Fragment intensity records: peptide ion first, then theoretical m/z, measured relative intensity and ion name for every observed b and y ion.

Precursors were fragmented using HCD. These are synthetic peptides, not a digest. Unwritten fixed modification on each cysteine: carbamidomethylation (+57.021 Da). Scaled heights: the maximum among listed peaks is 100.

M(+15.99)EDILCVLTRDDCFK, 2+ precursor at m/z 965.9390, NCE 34
147.1128/24 [y1]
277.0853/44 [b2]
294.1812/30 [y2]
392.1122/100 [b3]
454.2119/40 [y3]
505.1963/52 [b4]
569.2388/20 [y4]
618.2803/14 [b5]
657.3025/15 [y10(2+)]
684.2657/8 [y5]
713.8445/16 [y11(2+)]
770.3865/37 [y12(2+)]
778.3110/7 [b6]
827.9000/21 [y13(2+)]
840.3669/14 [y6]
877.3794/5 [b7]
892.4213/11 [y14(2+)]
941.4146/37 [y7]
1054.4987/59 [y8]
1153.5670/38 [y9]
1313.5977/81 [y10]
1362.6392/9 [b11]
1426.6818/53 [y11]
1477.6661/9 [b12]
1539.7657/8 [y12]
1654.7927/8 [y13]

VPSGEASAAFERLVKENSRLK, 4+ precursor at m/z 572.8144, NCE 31
147.1128/10 [y1]
197.1284/20 [b2]
260.1969/4 [y2]
284.1605/2 [b3]
309.1901/2 [y5(2+)]
373.7114/6 [y6(2+)]
414.9262/1 [y10(3+)]
437.7589/5 [y7(2+)]
503.3300/3 [y4]
506.9632/3 [y12(3+)]
530.6423/4 [y13(3+)]
554.3213/6 [y14(3+)]
583.3320/13 [y15(3+)]
607.0110/25 [y16(3+)]
617.3729/9 [y5]
621.8857/3 [y10(2+)]
628.2937/1 [b7]
650.0252/10 [y17(3+)]
658.3357/5 [b13(2+)]
669.0323/44 [y18(3+)]
686.4070/7 [y11(2+)]
698.0430/100 [y19(3+)]
730.3940/57 [y20(3+)]
746.4155/10 [y6]
759.9412/14 [y12(2+)]
795.4597/20 [y13(2+)]
830.9783/19 [y14(2+)]
874.4943/32 [y15(2+)]
874.5105/32 [y7]
910.0129/20 [y16(2+)]
974.5342/4 [y17(2+)]
1003.0449/8 [y18(2+)]
1046.5609/8 [y19(2+)]

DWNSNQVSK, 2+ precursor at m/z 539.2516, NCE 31
147.1128/8 [y1]
234.1448/22 [y2]
302.1135/35 [b2]
333.2133/11 [y3]
416.1565/3 [b3]
461.2718/5 [y4]
503.1885/1 [b4]
575.3148/10 [y5]
662.3468/38 [y6]
745.2900/1 [b6]
776.3897/100 [y7]
844.3584/1 [b7]
931.3904/1 [b8]

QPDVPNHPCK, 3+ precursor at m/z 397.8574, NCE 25
147.1128/4 [y1]
202.6017/1 [y3(2+)]
271.1312/6 [y4(2+)]
307.1435/3 [y2]
328.1527/4 [y5(2+)]
376.6790/100 [y6(2+)]
404.1962/31 [y3]
426.2133/6 [y7(2+)]
483.7267/9 [y8(2+)]
523.2296/8 [b9(2+)]
532.2531/2 [y9(2+)]
541.2551/7 [y4]
655.2980/5 [y5]
752.3508/14 [y6]

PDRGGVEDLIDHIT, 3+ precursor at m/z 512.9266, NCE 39
120.0655/10 [y1]
213.0870/5 [b2]
213.6084/2 [b4(2+)]
233.1496/11 [y2]
242.1192/22 [b5(2+)]
291.6534/17 [b6(2+)]
299.6634/2 [y5(2+)]
356.1747/27 [b7(2+)]
369.1881/15 [b3]
370.2085/32 [y3]
413.6881/89 [b8(2+)]
426.2096/5 [b4]
470.2302/10 [b9(2+)]
483.2310/78 [b5]
485.2354/36 [y4]
526.7722/1 [b10(2+)]
582.2994/65 [b6]
584.2856/5 [b11(2+)]
584.7958/1 [y11(2+)]
598.3195/18 [y5]
652.8151/3 [b12(2+)]
711.3420/24 [b7]
720.3599/1 [y13(2+)]
826.3690/100 [b8]
939.4531/20 [b9]
955.4731/4 [y8]
1052.5371/5 [b10]
1167.5641/19 [b11]
1168.5845/9 [y11]

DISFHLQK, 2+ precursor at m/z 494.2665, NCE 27
147.1128/12 [y1]
229.1183/30 [b2]
263.1608/2 [y4(2+)]
275.1714/6 [y2]
316.1503/7 [b3]
336.6950/2 [y5(2+)]
380.2110/37 [y6(2+)]
388.2554/11 [y3]
421.2138/1 [b7(2+)]
436.7531/14 [y7(2+)]
463.2187/1 [b4]
525.3143/18 [y4]
600.2776/6 [b5]
672.3828/16 [y5]
713.3617/5 [b6]
759.4148/100 [y6]
841.4203/6 [b7]
872.4988/1 [y7]

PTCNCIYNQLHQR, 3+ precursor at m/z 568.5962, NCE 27
175.1190/12 [y1]
199.1077/20 [b2]
220.6219/10 [y3(2+)]
277.1639/2 [y4(2+)]
303.1775/26 [y2]
341.1932/6 [y5(2+)]
359.1384/6 [b3]
398.2146/12 [y6(2+)]
440.2365/57 [y3]
473.1813/6 [b4]
479.7463/15 [y7(2+)]
553.3205/41 [y4]
616.3036/13 [y9(2+)]
633.2119/34 [b5]
673.3251/31 [y10(2+)]
681.3791/28 [y5]
701.3055/3 [b11(2+)]
746.2960/38 [b6]
753.3405/85 [y11(2+)]
765.3348/4 [b12(2+)]
795.4220/39 [y6]
803.8643/100 [y12(2+)]
909.3593/13 [b7]
958.4854/43 [y7]
1023.4023/3 [b8]
1071.5695/8 [y8]
1151.4608/8 [b9]
1231.6001/3 [y9]

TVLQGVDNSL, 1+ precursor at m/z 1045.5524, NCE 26
201.1234/25 [b2]
219.1339/2 [y2]
314.2074/19 [b3]
333.1768/7 [y3]
442.2660/27 [b4]
448.2038/10 [y4]
499.2875/47 [b5]
547.2722/9 [y5]
598.3559/62 [b6]
604.2937/61 [y6]
713.3828/41 [b7]
732.3522/77 [y7]
827.4258/39 [b8]
845.4363/100 [y8]
914.4578/56 [b9]

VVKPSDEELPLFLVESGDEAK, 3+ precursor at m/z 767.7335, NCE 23
147.1128/6 [y1]
199.1441/5 [b2]
218.1499/8 [y2]
327.2391/3 [b3]
347.1925/4 [y3]
417.6956/5 [y8(2+)]
424.2918/1 [b4]
442.7216/7 [b8(2+)]
462.2195/7 [y4]
474.2376/5 [y9(2+)]
499.2637/9 [b9(2+)]
519.2409/38 [y5]
547.7900/23 [b10(2+)]
604.3321/16 [b11(2+)]
606.2729/53 [y6]
626.3508/3 [b6]
652.8403/79 [y12(2+)]
677.8663/36 [b12(2+)]
709.3823/5 [y13(2+)]
734.4083/27 [b13(2+)]
735.3156/95 [y7]
755.3934/3 [b7]
783.9425/9 [b14(2+)]
834.3840/100 [y8]
848.4638/6 [b15(2+)]
884.4360/24 [b8]
891.9799/4 [b16(2+)]
947.4680/52 [y9]
987.9808/5 [y18(2+)]
997.5201/55 [b9]
1042.5254/1 [b19(2+)]
1052.0282/2 [y19(2+)]
1094.5364/38 [y10]
1207.6569/26 [b11]
1304.6732/21 [y12]
1354.7253/13 [b12]
1467.8093/6 [b13]
1566.8778/1 [b14]